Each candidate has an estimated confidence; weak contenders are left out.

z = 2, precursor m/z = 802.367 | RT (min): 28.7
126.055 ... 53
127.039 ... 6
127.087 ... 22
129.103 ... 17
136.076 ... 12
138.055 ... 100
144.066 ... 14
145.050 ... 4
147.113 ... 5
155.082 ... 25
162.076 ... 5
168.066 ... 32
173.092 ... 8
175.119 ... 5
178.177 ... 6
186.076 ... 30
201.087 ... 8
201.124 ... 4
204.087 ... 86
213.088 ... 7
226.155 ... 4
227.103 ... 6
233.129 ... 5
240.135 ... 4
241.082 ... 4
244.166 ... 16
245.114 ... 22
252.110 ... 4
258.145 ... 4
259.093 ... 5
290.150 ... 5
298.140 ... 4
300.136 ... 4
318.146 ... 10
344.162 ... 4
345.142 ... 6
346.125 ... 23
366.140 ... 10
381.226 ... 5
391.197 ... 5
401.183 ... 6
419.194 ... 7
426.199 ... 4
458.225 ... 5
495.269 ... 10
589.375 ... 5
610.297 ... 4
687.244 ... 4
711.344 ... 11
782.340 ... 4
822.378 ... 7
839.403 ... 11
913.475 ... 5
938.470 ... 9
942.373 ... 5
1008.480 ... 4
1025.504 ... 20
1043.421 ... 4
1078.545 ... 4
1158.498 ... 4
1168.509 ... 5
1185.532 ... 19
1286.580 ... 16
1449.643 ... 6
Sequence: GPYTC[Carbamidomethyl]SVQTDNHPK
Est. probability: 0.99
Chemical formula: C67H102N20O24S; Intensity explained: 35%; Backbone bonds with an ion: 12 of 13; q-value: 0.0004; Observed mass: 1602.719 Da
What each peak is:
126.055 ... 53 = ?
127.039 ... 6 = ?
127.087 ... 22 = a2
129.103 ... 17 = y1-H2O
136.076 ... 12 = imm(Y)
138.055 ... 100 = ?
144.066 ... 14 = ?
145.050 ... 4 = ?
147.113 ... 5 = y1
155.082 ... 25 = b2
162.076 ... 5 = ?
168.066 ... 32 = ?
173.092 ... 8 = ?
175.119 ... 5 = ?
178.177 ... 6 = ?
186.076 ... 30 = ?
201.087 ... 8 = ?
201.124 ... 4 = ?
204.087 ... 86 = ?
213.088 ... 7 = ?
226.155 ... 4 = y2-H2O
227.103 ... 6 = ?
233.129 ... 5 = ?
240.135 ... 4 = ?
241.082 ... 4 = ?
244.166 ... 16 = y2
245.114 ... 22 = ?
252.110 ... 4 = ?
258.145 ... 4 = ?
259.093 ... 5 = ?
290.150 ... 5 = a3
298.140 ... 4 = ?
300.136 ... 4 = b3-H2O
318.146 ... 10 = b3
344.162 ... 4 = ?
345.142 ... 6 = int. QTD
346.125 ... 23 = ?
366.140 ... 10 = ?
381.226 ... 5 = y3
391.197 ... 5 = a4
401.183 ... 6 = b4-H2O
419.194 ... 7 = b4
426.199 ... 4 = ?
458.225 ... 5 = ?
495.269 ... 10 = y4
589.375 ... 5 = ?
610.297 ... 4 = y5
687.244 ... 4 = ?
711.344 ... 11 = y6
782.340 ... 4 = ?
822.378 ... 7 = y7-NH3
839.403 ... 11 = y7
913.475 ... 5 = ?
938.470 ... 9 = y8
942.373 ... 5 = ?
1008.480 ... 4 = y9-NH3
1025.504 ... 20 = y9
1043.421 ... 4 = ?
1078.545 ... 4 = ?
1158.498 ... 4 = ?
1168.509 ... 5 = y10-NH3
1185.532 ... 19 = y10
1286.580 ... 16 = y11
1449.643 ... 6 = y12

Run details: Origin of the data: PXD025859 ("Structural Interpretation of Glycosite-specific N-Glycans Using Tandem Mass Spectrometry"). Sample conditions: organism: Mus musculus; material: brain; treatment: sialidase. Digestion enzyme: trypsin. How were the spectra acquired? On Orbitrap Fusion Lumos, using HCD.